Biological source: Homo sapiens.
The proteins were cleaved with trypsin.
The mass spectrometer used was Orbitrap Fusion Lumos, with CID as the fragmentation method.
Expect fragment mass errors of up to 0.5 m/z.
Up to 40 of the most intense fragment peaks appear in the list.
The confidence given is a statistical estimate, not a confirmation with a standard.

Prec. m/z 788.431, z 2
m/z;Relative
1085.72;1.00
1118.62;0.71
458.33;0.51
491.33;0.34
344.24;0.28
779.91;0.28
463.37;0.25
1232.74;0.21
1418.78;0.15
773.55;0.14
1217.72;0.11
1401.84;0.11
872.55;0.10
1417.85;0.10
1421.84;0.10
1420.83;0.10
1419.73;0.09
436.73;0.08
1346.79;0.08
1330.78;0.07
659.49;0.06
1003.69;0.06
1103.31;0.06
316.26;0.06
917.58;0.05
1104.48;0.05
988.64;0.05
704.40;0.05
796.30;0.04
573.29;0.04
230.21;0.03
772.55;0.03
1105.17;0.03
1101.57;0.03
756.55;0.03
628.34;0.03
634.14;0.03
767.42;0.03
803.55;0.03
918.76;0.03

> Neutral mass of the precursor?
Neutral mass: 1574.847 Da; formula: (m/z − 1.00728) × 2.

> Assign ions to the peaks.
y4+: 458.33
y5+: 573.29
y6+: 704.40
y7+: 803.55
y8+: 917.58
y9+: 988.64
y10+: 1085.72
y11+: 1232.74
b1+: 344.24
b2+: 491.33
b4+: 659.49
b5+: 773.55
b6+: 872.55
b7+: 1003.69
b8+: 1118.62
b9+: 1217.72
b10+: 1330.78
b11+: 1401.84
b5-NH3+: 756.55
b8-NH3+: 1101.57
a1+: 316.26
a2+: 463.37
y8+ isotope: 918.76

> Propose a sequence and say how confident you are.
(+229.16)-NFPANVMDVIAR [confident, 99%]

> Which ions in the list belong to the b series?
b1, b2, b4, b5, b6, b7, b8, b9, b10 and b11.

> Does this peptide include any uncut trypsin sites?
No missed sites.

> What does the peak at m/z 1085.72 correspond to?
Ion y10+ is the peak at m/z 1085.72: the last 10 residues (PANVMDVIAR), charge 1+.

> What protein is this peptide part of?
Probable ATP-dependent RNA helicase DDX5 (DDX5, P17844), residues 100 to 111.